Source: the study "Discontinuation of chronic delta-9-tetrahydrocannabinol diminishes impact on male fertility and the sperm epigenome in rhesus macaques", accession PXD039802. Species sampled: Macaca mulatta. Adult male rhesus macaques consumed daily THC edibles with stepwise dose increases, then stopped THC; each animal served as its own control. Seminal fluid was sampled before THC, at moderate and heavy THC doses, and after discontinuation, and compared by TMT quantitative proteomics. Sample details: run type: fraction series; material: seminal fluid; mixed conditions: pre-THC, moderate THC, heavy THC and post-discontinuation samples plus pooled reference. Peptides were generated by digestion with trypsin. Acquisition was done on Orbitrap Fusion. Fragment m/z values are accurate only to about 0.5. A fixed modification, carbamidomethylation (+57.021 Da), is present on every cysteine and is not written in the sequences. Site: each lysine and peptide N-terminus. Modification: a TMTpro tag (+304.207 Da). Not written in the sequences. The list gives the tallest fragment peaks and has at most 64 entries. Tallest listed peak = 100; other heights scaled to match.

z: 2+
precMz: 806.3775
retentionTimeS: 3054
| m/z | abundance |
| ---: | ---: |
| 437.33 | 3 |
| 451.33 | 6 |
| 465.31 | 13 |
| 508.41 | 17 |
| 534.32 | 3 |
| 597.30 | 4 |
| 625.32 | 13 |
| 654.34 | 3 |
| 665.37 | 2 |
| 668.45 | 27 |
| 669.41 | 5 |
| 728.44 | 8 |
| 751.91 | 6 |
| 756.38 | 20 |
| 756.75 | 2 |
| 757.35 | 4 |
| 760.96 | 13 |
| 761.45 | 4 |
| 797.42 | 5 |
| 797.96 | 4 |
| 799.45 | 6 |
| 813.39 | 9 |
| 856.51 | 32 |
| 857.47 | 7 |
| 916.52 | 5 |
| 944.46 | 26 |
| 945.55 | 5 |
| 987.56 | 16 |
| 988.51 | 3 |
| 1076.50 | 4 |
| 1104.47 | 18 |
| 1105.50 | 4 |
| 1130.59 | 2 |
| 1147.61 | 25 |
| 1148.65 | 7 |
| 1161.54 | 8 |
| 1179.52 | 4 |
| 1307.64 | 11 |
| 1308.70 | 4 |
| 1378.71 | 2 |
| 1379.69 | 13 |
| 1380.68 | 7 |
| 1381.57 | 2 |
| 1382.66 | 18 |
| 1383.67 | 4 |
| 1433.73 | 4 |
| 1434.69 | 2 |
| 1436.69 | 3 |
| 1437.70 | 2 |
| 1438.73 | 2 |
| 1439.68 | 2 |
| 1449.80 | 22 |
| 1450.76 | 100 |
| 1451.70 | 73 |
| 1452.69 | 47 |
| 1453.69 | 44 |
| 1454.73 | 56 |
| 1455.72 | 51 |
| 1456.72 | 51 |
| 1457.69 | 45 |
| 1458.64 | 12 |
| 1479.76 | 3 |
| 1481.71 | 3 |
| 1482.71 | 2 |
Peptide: CCMGMCGK
Chance of being right: 99%
Calculated mass: 1610.7357 Da | Error: +3.0 ppm | Intensity explained: 32% | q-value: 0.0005 | Precursor neutral mass: 1610.740 Da | Order not fixed by the main ion series: none
Annotation: 856.51 (y(5)) | 668.45 (y(3)) | 944.46 (b(5)) | 1147.61 (y(7)) | 756.38 (b(3)) | 1104.47 (b(6)) | 508.41 (y(2)) | 987.56 (y(6)) | 625.32 (b(2)) | 465.31 (b(1)) | 813.39 (b(4)) | 1161.54 (b(7)) | 728.44 (a(3)) | 857.47 (y(5) isotope) | 1148.65 (y(7) isotope) | 451.33 (y(1)) | 799.45 (y(4)) | 916.52 (a(5)) | 945.55 (b(5) isotope) | 797.42 (p-H2O++) | 669.41 (y(3) isotope) | 1105.50 (b(6) isotope) | 597.30 (a(2)) | 1076.50 (a(6)) | 988.51 (y(6) isotope) | 437.33 (a(1)) | 1130.59 (y(7)-NH3)